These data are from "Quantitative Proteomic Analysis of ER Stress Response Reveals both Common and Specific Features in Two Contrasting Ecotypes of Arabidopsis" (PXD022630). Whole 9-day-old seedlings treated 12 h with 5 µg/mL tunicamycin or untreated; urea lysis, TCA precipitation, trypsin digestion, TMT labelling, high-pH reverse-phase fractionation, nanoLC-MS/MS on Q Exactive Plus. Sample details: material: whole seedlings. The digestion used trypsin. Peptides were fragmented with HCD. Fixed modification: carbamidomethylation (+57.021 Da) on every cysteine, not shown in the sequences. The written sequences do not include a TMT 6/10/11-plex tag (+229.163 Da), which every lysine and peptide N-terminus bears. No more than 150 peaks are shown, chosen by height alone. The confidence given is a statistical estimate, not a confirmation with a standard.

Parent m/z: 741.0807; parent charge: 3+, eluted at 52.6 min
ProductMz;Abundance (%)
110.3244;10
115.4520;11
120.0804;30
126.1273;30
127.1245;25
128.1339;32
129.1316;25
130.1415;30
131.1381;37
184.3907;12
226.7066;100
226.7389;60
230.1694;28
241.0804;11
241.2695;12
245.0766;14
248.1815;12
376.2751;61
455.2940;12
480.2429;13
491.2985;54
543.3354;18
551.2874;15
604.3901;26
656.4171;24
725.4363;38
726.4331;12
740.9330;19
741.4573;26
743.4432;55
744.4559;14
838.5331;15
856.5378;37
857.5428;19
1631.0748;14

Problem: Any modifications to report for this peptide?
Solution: None.

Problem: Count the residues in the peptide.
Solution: The peptide has 15 residues.

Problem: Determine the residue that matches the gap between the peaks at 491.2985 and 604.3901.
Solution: gap=113.0916; residue=leucine or isoleucine (L/I); residue mass=113.0841

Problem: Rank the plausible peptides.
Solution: EALLSLLQEDEFIDK
Estimated probability: 0.99

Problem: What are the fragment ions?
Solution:
376.28  y1
491.30  y2
604.39  y3
543.34  b3
656.42  b4
743.44  b5
856.54  b6
725.44  b5-H2O
838.53  b6-H2O
245.08  internal ED
120.08  immonium F
230.17  whole tag
126.13  tag reporter
127.12  tag reporter
128.13  tag reporter
129.13  tag reporter
130.14  tag reporter
131.14  tag reporter
726.43  b5-H2O iso1
744.46  b5 iso1
857.54  b6 iso1